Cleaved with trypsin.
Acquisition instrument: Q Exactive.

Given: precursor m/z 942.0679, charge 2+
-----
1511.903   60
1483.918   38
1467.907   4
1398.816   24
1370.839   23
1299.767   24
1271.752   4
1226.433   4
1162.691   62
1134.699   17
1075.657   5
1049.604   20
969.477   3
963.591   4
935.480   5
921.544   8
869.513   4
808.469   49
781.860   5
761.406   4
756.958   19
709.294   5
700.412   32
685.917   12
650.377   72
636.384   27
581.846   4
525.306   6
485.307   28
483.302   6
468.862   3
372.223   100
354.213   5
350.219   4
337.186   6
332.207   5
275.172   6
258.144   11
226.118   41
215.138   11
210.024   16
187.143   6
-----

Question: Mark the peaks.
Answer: 275.172: y2 +QK, 372.223: y3 +P, 485.307: y4 +L, 1075.657: y9, 483.302: b5, 808.469: b8 +PLD, 921.544: b9 +I, 1049.604: b10 +Q, 525.306: b10^2+, 1162.691: b11 +L, 581.846: b11^2+, 650.377: b12^2+ +H, 1398.816: b13 +V, 1511.903: b14 +L, 258.144: y2-17, 354.213: y3-18, 1134.699: a11, 226.118: int. PQ, 350.219: int. LHV

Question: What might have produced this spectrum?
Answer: ALAARPLDIQLHVLPQK
ID confidence: 99%

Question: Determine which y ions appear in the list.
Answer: y2, y3, y4 and y9.

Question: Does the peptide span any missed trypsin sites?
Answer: Count: 0.

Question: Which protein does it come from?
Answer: Leucine-rich repeat-containing protein DDB_G0290503 isoform X1 (LOC106569441, A0ABM3CUI0), residues 2242 to 2258.

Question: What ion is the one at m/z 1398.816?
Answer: Assignment for m/z 1398.816: b13, i.e. the first 13 residues (ALAARPLDIQLHV), charge 1+.